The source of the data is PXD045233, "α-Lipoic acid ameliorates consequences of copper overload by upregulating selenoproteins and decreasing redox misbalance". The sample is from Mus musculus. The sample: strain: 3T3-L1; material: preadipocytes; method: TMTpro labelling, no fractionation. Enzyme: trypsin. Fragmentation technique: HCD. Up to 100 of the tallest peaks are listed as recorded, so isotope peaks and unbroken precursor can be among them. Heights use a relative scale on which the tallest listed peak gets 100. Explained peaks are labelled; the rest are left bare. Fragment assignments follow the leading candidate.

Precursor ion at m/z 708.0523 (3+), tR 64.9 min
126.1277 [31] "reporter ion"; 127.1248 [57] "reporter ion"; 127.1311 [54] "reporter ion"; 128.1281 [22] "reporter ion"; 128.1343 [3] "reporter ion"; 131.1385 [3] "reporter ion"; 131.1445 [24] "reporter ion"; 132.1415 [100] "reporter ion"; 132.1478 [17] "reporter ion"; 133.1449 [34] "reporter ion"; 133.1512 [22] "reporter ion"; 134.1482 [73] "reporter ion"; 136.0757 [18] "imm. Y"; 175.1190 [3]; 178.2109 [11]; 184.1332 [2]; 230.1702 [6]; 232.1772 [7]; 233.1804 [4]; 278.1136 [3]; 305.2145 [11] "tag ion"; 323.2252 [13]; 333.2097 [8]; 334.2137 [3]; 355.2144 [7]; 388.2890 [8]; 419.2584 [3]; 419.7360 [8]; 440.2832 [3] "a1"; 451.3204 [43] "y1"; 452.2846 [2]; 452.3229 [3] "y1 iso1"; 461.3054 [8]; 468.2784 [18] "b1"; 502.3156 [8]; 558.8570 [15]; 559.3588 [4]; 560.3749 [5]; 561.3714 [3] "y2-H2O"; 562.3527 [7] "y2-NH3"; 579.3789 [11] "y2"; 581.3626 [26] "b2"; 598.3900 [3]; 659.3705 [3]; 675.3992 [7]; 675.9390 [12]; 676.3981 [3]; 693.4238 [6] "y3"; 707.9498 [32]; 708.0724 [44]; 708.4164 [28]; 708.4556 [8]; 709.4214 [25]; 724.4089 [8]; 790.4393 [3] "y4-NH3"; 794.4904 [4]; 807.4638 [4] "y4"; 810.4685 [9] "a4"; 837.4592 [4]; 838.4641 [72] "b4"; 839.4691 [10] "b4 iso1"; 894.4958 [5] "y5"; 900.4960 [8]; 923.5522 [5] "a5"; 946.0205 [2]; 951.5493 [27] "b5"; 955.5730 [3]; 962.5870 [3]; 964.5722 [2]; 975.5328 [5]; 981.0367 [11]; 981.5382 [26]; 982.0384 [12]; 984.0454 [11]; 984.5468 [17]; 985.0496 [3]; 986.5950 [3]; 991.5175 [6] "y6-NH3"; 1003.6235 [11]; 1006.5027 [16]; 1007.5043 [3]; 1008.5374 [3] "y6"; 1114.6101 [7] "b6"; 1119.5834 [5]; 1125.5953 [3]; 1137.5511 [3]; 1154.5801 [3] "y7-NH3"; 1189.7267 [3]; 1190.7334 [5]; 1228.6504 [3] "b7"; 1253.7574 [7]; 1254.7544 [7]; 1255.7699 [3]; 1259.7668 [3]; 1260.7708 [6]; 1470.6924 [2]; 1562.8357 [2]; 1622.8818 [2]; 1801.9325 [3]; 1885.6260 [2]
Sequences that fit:
1) [TMTpro]-YLQEIYNSNNQK[TMTpro] (99%)
Mods: a TMTpro tag on the N-terminus and a TMTpro tag on K12; Chemical formula: C82[13C]14H150N20[15N]4O29; Theoretical neutral mass: 2121.1352 Da; Mass error: -0.0 ppm; Matched intensity: 60%; Bonds covered: 10 of 11; Protein match: Fibrinogen gamma chain (Fgg, Q8VCM7); Residues: 134-145; Taxon: Mus musculus; Neutral mass: 2121.135 Da; Order not shown by the fragments: Q3-E4